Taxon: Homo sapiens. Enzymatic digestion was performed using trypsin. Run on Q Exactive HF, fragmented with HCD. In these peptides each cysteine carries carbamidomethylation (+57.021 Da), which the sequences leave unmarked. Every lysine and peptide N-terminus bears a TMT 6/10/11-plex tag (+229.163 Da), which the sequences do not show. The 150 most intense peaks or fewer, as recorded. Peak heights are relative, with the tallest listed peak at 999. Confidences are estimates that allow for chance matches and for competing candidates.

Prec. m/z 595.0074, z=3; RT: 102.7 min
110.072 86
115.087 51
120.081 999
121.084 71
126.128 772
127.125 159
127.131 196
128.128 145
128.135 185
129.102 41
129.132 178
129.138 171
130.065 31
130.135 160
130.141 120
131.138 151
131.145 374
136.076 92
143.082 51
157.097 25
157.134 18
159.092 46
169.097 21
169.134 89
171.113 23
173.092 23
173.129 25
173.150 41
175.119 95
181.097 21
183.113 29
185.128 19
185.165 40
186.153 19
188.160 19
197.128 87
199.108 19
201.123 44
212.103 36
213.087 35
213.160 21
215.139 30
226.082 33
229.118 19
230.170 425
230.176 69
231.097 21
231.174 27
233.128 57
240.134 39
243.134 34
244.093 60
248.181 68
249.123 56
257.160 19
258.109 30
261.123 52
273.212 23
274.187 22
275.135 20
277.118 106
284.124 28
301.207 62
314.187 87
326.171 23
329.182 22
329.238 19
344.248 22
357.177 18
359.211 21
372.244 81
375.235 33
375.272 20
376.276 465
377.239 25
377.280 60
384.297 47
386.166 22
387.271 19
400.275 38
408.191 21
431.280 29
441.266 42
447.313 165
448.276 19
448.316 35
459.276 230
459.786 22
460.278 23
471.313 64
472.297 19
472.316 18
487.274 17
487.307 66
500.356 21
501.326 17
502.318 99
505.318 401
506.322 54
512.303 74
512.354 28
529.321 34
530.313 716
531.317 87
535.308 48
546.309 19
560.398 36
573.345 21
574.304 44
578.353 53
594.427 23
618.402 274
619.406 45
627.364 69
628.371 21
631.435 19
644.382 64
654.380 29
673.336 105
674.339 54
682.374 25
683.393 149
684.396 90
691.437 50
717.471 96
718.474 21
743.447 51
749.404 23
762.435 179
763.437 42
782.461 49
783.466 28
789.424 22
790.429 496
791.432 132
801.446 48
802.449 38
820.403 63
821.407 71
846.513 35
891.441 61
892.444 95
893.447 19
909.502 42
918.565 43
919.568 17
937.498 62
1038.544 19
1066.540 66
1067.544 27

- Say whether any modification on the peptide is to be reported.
  No, none.

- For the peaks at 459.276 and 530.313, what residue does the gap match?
  Observed difference: 71.037. Matching residue: alanine (A). Residue mass: 71.037.

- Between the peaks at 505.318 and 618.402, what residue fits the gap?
  The peaks are 113.084 apart, matching leucine or isoleucine (L/I) with residue mass 113.084.

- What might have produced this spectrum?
  AASAPYFEVLEK, probability 99%

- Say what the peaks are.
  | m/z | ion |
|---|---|
| 120.08 | imm F |
| 121.08 | imm F iso1 |
| 126.13 | reporter ion |
| 127.13 | reporter ion |
| 127.13 | reporter ion |
| 128.13 | reporter ion |
| 128.14 | reporter ion |
| 129.13 | reporter ion |
| 129.14 | reporter ion |
| 130.14 | reporter ion |
| 130.14 | reporter ion |
| 131.14 | reporter ion |
| 131.15 | reporter ion |
| 136.08 | imm Y |
| 169.10 | int. AP |
| 185.17 | int. VL-CO |
| 201.12 | int. EV-CO |
| 213.16 | int. VL |
| 215.14 | int. LE-CO |
| 229.12 | int. EV |
| 230.17 | whole tag |
| 231.17 | whole tag iso1 |
| 233.13 | int. PY-CO |
| 243.13 | int. LE |
| 249.12 | int. FE-CO |
| 261.12 | int. PY |
| 273.21 | a1 |
| 277.12 | int. FE |
| 301.21 | b1 |
| 344.25 | a2 |
| 372.24 | b2 |
| 376.28 | y1 |
| 377.28 | y1 iso1 |
| 408.19 | int. PYF |
| 431.28 | a3 |
| 441.27 | b3-H2O |
| 459.28 | b3 |
| 460.28 | b3 iso1 |
| 487.31 | y2-H2O |
| 502.32 | a4 |
| 505.32 | y2 |
| 506.32 | y2 iso1 |
| 512.30 | b4-H2O |
| 530.31 | b4 |
| 531.32 | b4 iso1 |
| 618.40 | y3 |
| 619.41 | y3 iso1 |
| 627.36 | b5 |
| 628.37 | b5 iso1 |
| 717.47 | y4 |
| 718.47 | y4 iso1 |
| 762.44 | a6 |
| 763.44 | a6 iso1 |
| 790.43 | b6 |
| 791.43 | b6 iso1 |
| 846.51 | y5 |
| 909.50 | a7 |
| 937.50 | b7 |
| 1038.54 | a8 |
| 1066.54 | b8 |
| 1067.54 | b8 iso1 |
Looks chimeric with: VAAPDVVVPTLDTVR (3+, m/z 594.35): y1 175.12, y2 274.19, y3 375.24, b2 400.28, b3 471.31, b5 683.39, b6 782.46, y7 801.45